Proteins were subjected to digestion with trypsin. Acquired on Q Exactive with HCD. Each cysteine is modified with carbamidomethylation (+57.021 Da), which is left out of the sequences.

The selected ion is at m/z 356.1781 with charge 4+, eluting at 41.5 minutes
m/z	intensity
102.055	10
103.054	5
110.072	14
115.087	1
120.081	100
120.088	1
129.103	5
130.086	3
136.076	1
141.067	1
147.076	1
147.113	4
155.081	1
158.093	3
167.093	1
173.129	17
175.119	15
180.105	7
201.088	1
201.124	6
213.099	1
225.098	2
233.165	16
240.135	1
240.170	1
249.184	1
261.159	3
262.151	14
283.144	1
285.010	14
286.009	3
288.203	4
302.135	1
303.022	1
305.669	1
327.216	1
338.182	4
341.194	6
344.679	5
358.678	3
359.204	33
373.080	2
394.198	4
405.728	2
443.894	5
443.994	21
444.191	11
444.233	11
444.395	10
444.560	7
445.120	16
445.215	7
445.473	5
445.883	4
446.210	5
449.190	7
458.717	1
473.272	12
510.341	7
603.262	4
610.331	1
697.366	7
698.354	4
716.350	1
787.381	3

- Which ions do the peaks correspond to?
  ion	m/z
y1	175.119
y2	262.151
y3	359.204
y3++	180.105
b4	449.190
b4++	225.098
b6	603.262
b6++	302.135
b7	716.350
b7++	358.678
b8	787.381
b8++	394.198
b9++	458.717
y1-NH3	158.093
y3-H2O	341.194
y6-H2O++	344.679
a2	147.076
internal PG	155.081
internal AE	201.088
immonium E	102.055
immonium H	110.072
immonium F	120.081

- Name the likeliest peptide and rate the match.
  SSHHPGIAEFPSR
Reliability: 99%

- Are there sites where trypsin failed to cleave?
  No missed sites.

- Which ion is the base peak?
  The identity of the m/z 120.081 peak is immonium F: the immonium ion of phenylalanine.

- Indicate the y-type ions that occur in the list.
  y1, y2 and y3.